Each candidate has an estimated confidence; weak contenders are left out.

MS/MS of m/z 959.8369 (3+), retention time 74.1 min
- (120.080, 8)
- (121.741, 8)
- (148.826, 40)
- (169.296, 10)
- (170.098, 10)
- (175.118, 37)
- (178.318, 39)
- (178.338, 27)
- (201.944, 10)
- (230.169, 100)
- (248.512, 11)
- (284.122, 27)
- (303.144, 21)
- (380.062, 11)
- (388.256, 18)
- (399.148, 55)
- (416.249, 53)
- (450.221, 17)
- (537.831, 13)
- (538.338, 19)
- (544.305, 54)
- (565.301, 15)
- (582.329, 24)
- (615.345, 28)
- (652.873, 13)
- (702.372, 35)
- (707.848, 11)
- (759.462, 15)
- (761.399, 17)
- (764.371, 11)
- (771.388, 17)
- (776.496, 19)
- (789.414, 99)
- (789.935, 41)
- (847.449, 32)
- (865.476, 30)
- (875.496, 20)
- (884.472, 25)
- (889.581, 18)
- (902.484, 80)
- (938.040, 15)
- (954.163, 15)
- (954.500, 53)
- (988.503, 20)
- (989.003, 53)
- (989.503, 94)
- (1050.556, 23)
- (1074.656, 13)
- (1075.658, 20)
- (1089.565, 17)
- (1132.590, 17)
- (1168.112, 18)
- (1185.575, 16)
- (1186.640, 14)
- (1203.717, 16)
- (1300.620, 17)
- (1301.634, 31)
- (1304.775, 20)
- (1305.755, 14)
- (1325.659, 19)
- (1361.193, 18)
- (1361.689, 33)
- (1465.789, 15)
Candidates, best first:
1) [+229.1629]-WQASSLPADDLC[+57.0215]TENAIMLK[+229.1629]R (99%)
Modifications: a TMT 6/10/11-plex tag on the N-terminus, carbamidomethylation on C12 and a TMT 6/10/11-plex tag on K20
Formula: C119[13C]8H207N31[15N]2O38S2
Mass error: -1.4 ppm
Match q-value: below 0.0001
Observed mass: 2876.489 Da
Residues the ladder does not order: P7-D10, L11-C12, N15-A16, M18-K20
What each peak is: {"175.12": "y1", "776.50": "y4", "889.58": "y5", "1074.66": "y7", "537.83": "y7^2", "1203.72": "y8", "652.87": "y9^2", "988.50": "y15^2", "416.25": "b1", "544.31": "b2", "615.35": "b3", "702.37": "b4", "789.41": "b5", "902.48": "b6", "1300.62": "b10", "759.46": "y4-NH3", "771.39": "b5-H2O", "884.47": "b6-H2O", "388.26": "a1", "954.16": "precursor-NH3^3", "284.12": "internal PAD", "399.15": "internal PADD", "230.17": "cleaved tag"}

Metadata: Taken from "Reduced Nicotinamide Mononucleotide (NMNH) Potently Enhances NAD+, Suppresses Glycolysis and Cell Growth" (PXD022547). Taxon: Homo sapiens. Conditions of this sample: material: cultured cells. Digestion of the proteins employed trypsin. Spectra from Orbitrap Fusion Lumos, fragmentation method HCD.